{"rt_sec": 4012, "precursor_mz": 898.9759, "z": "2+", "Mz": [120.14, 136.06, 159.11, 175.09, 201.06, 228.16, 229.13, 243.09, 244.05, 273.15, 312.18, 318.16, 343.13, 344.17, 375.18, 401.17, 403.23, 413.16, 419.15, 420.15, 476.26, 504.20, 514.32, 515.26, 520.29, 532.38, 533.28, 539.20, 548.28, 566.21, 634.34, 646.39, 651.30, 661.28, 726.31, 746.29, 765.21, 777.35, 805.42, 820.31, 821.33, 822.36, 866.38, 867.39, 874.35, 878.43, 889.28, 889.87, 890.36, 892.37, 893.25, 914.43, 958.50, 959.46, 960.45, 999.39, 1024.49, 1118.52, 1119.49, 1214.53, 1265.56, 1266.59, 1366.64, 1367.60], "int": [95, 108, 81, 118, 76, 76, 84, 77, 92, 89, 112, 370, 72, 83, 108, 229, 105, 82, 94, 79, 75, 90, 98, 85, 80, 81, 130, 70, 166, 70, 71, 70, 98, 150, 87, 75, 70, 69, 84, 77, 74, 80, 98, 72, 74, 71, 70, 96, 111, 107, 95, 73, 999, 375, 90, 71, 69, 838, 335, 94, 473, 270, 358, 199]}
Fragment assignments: y1 +R 175.09; y3 +SI 375.18; y4 +T 476.26; y5 +G 533.28; y6 +L 646.39; y9 +PTN 958.50; y10 +C[Carbamidomethyl] 1118.52; y11 +F 1265.56; y12 +T 1366.64; b3 +LGF 318.16; b5 +LT 532.38; b4-H2O 413.16; b5-H2O 514.32; b6-H2O 661.28; b7-NH3 822.36; a4 403.23; a5 504.20; a6 651.30; prec-H2O 2+ 889.87; immonium F 120.14; y9 iso1 959.46; y10 iso1 1119.49; y11 iso1 1266.59; y12 iso1 1367.60
First choice: LGFLTFC[Carbamidomethyl]PTNLGTSIR - 99%
Formula: C81H129N21O23S
Precursor error: +4.5 ppm
Bond coverage: 10 of 15
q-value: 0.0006
Neutral mass: 1795.937 Da

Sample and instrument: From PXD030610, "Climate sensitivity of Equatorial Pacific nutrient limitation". 100–120 l seawater filtered on 3 µm and 0.2 µm filters; SDS/HEPES extraction, magnetic bead (SP3) cleanup, trypsin digestion; C18 nanoLC, 100-min gradient, Orbitrap Fusion DDA with ion-trap MS/MS; label-free spectral counting. Recorded for this sample: organism: marine plankton community; material: filtered near-surface seawater particles. Digestion protease: trypsin. The instrument used was Orbitrap Fusion. Fragment tolerance: 0.5 m/z.